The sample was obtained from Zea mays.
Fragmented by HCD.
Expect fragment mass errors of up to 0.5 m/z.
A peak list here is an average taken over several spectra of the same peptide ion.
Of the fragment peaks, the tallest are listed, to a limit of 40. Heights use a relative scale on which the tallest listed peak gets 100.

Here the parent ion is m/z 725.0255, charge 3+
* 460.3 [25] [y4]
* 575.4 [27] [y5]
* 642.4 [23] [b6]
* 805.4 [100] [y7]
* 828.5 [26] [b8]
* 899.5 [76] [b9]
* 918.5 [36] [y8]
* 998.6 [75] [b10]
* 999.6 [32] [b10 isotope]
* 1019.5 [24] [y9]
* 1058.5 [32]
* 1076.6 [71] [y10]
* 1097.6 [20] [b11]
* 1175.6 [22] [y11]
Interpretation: KDELGVEGAVVGTLDDDADVR, probability 0.99
Order not fixed by the main ion series: K1-V6, E7-G8, A18-R21